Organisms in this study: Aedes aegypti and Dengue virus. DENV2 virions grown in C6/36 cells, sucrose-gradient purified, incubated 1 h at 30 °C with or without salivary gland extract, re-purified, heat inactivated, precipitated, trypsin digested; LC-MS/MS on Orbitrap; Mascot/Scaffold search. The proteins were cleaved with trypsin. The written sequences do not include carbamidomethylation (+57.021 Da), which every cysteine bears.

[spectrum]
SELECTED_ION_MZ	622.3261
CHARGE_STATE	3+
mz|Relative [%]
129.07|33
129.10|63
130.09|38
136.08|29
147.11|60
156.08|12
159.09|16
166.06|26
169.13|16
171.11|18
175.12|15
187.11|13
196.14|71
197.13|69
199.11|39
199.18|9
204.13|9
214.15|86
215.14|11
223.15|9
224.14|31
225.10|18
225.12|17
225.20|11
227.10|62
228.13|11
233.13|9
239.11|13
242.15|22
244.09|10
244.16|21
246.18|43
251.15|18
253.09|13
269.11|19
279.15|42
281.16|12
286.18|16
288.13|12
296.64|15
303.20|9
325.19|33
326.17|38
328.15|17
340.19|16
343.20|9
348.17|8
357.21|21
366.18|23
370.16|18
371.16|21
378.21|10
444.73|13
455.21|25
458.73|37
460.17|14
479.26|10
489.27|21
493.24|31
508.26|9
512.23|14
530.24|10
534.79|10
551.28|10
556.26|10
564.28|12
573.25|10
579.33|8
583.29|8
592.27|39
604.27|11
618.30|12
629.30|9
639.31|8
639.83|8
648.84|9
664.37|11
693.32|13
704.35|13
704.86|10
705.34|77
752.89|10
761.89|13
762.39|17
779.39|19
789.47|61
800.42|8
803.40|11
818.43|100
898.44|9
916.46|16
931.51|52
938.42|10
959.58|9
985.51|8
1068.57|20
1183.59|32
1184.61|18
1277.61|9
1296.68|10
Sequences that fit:
#1 QITPELN[Deamidated]HILSENEVK - 99%
Modified residues: deamidation on N7; Chemical formula: C81H133N21O29; Calculated monoisotopic mass: 1863.9578 Da; Precursor mass error: -0.7 ppm; Matched intensity: 62%; Bonds covered: 12 of 15; Observed mass: 1863.956 Da
Peak labels:
129.10  y1-H2O
130.09  y1-NH3
147.11  y1
171.11  int. TP-CO
197.13  int. IT-H2O
199.11  int. TP
214.15  a2
215.14  int. IT
223.15  int. HI-CO
224.14  b2-H2O
225.10  int. N[Deamidated]H-CO
225.12  b2-NH3
227.10  int. PE
242.15  b2
244.09  int. EN
246.18  y2
251.15  int. HI
253.09  int. N[Deamidated]H
325.19  b3-H2O
326.17  b3-NH3
328.15  int. TPE
340.19  int. PEL
343.20  b3
357.21  y3-H2O
366.18  int. LN[Deamidated]H
455.21  int. PELN[Deamidated]
458.73  b8-H2O++
460.17  int. SENE
479.26  int. LN[Deamidated]HI
489.27  y4
508.26  y13+++
534.79  y9++
551.28  b5-H2O
583.29  y10-H2O++
592.27  int. PELN[Deamidated]H
618.30  y5
648.84  y11++
664.37  b6-H2O
705.34  y6
752.89  y13-H2O++
761.89  y13++
762.39  y13++ M+1
779.39  b7-H2O
803.40  y14-H2O++
818.43  y7
931.51  y8
1068.57  y9
1183.59  y10
1296.68  y11